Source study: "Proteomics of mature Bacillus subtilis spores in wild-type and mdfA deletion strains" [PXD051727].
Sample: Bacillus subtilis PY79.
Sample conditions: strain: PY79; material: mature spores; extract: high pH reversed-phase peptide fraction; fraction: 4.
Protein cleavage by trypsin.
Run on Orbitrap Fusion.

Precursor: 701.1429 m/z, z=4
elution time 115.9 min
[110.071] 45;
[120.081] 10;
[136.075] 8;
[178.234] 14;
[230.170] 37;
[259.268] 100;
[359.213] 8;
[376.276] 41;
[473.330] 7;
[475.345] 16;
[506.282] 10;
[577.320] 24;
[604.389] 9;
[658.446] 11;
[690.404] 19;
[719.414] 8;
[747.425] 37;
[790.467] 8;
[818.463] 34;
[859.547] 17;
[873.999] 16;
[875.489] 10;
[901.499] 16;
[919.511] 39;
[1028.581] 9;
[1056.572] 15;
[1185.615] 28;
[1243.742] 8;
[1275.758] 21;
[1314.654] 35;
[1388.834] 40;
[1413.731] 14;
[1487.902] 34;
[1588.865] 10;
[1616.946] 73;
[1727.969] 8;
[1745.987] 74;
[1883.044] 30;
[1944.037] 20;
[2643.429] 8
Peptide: [TMT6plex]-EFALGATHEEVITSLVRDEVK[TMT6plex]
Match confidence: 99%
Modified residues: a TMT 6/10/11-plex tag on the N-terminus and a TMT 6/10/11-plex tag on K21
Theoretical neutral mass: 2800.5377 Da
Order taken from the database: T13-R17
Assignments: 376.28 = y1, 475.35 = y2, 604.39 = y3, 719.41 = y4, 1275.76 = y9, 1388.83 = y10, 1487.90 = y11, 1616.95 = y12, 1745.99 = y13, 1883.04 = y14, 359.21 = b1, 506.28 = b2, 577.32 = b3, 690.40 = b4, 747.43 = b5, 818.46 = b6, 919.51 = b7, 1056.57 = b8, 1185.62 = b9, 1314.65 = b10, 1413.73 = b11, 1727.97 = y13-H2O, 901.50 = b7-H2O, 790.47 = a6, 1028.58 = a8, 110.07 = imm. H, 120.08 = imm. F, 230.17 = intact tag